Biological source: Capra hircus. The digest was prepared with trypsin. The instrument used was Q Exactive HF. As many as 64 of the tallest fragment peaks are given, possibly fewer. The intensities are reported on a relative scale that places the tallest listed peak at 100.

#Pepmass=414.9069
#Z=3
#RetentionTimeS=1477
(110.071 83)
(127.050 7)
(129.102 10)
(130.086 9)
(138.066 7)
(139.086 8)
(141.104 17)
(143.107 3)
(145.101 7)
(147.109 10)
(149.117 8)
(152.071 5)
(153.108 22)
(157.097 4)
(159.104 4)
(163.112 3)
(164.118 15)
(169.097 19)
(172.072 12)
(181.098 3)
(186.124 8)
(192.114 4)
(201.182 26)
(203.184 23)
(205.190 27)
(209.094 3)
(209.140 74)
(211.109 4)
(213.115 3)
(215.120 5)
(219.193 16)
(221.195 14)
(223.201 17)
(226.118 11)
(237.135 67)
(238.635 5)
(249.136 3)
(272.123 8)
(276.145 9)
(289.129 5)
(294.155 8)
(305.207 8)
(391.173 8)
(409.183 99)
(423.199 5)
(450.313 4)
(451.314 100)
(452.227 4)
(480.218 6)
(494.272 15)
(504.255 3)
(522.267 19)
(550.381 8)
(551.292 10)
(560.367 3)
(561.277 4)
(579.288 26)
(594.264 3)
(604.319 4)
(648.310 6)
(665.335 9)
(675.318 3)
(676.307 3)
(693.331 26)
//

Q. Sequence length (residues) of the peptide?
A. Peptide length = 9 residues.

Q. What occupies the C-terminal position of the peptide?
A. Residue: lysine (K).

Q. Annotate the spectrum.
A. imm H = 110.071, int. VG-28 = 129.102, int. VG = 157.097, int. GN = 172.072, a2 = 209.140, b2 = 237.135, int. VGD = 272.123, b3-18 = 276.145, b3 = 294.155, b4-18 = 391.173, b4 = 409.183, y1 = 451.314, a5 = 494.272, b5-18 = 504.255, b5 = 522.267, y2 = 550.381, a6 = 551.292, b6-18 = 561.277, b6 = 579.288, a7 = 665.335, b7-18 = 675.318, b7-17 = 676.307, b7 = 693.331

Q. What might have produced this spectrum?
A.
1. HVGDLGNVK[iTRAQ8plex] (confident)

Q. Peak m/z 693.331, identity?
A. m/z 693.331: b7, the first 7 residues (HVGDLGN), charge 1+.